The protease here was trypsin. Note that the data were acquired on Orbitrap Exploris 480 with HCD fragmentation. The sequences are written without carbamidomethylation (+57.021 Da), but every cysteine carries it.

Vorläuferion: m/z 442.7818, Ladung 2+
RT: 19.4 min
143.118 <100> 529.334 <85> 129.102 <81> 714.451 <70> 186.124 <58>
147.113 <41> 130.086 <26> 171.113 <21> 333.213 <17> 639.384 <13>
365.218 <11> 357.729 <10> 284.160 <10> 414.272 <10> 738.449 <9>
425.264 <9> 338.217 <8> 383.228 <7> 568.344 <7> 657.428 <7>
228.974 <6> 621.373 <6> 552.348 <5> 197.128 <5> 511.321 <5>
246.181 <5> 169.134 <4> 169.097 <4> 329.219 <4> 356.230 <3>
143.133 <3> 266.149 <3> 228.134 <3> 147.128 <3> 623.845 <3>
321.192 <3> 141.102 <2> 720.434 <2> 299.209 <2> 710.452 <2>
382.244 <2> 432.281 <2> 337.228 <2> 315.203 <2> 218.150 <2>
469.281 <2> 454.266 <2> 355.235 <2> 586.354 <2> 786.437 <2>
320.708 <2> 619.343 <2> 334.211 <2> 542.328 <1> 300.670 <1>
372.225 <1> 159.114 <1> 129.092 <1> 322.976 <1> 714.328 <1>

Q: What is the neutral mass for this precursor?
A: Computed: 883.549 Da. Method: (m/z − 1.00728) × 2.

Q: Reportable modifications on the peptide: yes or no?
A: No reportable modification.

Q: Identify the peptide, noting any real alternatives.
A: GLGKPVSVK
Match probability: 99%

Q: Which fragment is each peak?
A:
147.11	y1 +K
246.18	y2 +V
333.21	y3 +S
432.28	y4 +V
529.33	y5 +P
657.43	y6 +K
329.22	y6++
714.45	y7 +G
357.73	y7++
414.27	y8++ +L
171.11	b2 +GL
228.13	b3 +G
356.23	b4 +K
552.35	b6 +PV
639.38	b7 +S
738.45	b8 +V
129.10	y1-H2O
130.09	y1-NH3
315.20	y3-H2O
511.32	y5-H2O
320.71	y6-NH3++
338.22	b4-H2O
621.37	b7-H2O
720.43	b8-H2O
143.12	a2
710.45	a8
169.13	internal-PV-CO
186.12	internal-GK
197.13	internal-PV
266.15	internal-PVS-H2O
284.16	internal-PVS
299.21	internal-LGK
382.24	internal-GKPV
383.23	internal-PVSV

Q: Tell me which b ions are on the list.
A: b2, b3, b4, b6, b7 and b8.

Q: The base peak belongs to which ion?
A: m/z 143.118 is a2: the first 2 residues (GL), charge 1+, minus CO.

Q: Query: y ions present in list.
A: y1, y2, y3, y4, y5, y6, y7 and y8.